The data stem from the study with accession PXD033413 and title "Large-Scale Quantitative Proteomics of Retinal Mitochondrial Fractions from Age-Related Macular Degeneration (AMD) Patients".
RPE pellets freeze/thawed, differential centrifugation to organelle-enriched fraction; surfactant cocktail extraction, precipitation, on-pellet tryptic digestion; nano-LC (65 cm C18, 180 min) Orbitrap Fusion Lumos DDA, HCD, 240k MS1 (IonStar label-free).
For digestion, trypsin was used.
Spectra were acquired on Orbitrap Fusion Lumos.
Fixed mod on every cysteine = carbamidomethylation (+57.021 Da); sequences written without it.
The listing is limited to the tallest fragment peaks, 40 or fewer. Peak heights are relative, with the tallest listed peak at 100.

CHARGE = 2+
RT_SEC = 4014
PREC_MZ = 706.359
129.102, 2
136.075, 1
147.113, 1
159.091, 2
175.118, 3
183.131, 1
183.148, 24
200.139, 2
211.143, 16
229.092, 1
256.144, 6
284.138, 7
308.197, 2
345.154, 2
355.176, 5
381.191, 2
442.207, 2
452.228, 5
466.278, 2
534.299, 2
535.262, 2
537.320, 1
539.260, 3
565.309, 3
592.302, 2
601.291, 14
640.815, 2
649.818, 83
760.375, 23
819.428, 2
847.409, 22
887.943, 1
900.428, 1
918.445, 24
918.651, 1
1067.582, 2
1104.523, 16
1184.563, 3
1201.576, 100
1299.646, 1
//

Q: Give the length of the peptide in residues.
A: Residues: 12.

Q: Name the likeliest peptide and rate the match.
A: LPPWASPQTMQR
How sure: 99%

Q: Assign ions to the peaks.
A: [(159.091, "imm(W)"), (175.118, "y1"), (183.148, "a2"), (211.143, "b2"), (256.144, "int. PW-CO"), (284.138, "int. PW"), (308.197, "b3"), (345.154, "int. WAS"), (355.176, "int. PWA"), (381.191, "int. PPW"), (442.207, "int. PWAS"), (452.228, "int. PPWA"), (535.262, "y4"), (537.320, "a5"), (539.260, "int. PPWAS"), (565.309, "b5"), (601.291, "y10++"), (640.815, "y11-H2O++"), (649.818, "y11++"), (760.375, "y6"), (847.409, "y7"), (900.428, "y8-H2O"), (918.445, "y8"), (1104.523, "y9"), (1201.576, "y10")]

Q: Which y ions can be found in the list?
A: y1, y4, y6, y7, y8, y9, y10 and y11.

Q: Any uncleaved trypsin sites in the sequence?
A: Zero.

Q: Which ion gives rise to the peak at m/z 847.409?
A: m/z 847.409 represents y7, namely the last 7 residues (SPQTMQR), charge 1+.